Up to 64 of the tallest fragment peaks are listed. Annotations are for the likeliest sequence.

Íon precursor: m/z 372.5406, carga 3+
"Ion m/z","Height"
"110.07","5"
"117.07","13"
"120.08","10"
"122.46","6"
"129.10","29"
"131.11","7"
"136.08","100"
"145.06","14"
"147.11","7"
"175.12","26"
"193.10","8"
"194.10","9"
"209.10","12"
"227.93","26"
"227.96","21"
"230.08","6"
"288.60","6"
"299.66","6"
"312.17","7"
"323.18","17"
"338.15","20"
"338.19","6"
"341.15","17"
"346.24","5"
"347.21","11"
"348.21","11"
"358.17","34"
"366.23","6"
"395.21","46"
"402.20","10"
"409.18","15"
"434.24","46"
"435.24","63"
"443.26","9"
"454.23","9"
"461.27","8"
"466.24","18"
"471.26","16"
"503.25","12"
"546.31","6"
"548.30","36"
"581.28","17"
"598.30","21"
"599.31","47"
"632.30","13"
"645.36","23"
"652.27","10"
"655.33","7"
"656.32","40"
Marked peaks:
y1 +K: 147.11
y3 +KA: 346.24
y4 +D: 461.27
y5 +S: 548.30
y6 +P: 645.36
y6²⁺: 323.18
b4: 358.17
b5 +L: 471.26
b7 +PS: 655.33
y1-H2O: 129.10
y4-H2O: 443.26
b4-NH3: 341.15
b5-NH3: 454.23
internal-GGD: 230.08
internal-SDKA: 402.20
Likeliest peptide: KGGDLPSDKAK (99%)
Theoretical neutral mass: 1114.5982 Da
Share of listed intensity explained: 25%
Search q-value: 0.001
Precursor neutral mass: 1114.600 Da
Further peaks fit a co-eluting peptide: AHEAQDAGYR [z=3] - y1 175.12, b2 209.10, b3 338.15, y3 395.21, b4 409.18, y4 466.24, b6 652.27

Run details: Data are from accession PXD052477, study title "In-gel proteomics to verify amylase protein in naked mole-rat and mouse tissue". Organisms in this study: Mus musculus and Heterocephalus glaber. Experimental condition: extract: in-gel tryptic digest. The protein sample was treated with trypsin for digestion. The peptide ions were fragmented by HCD; the mass spectrometer was Orbitrap Exploris 480.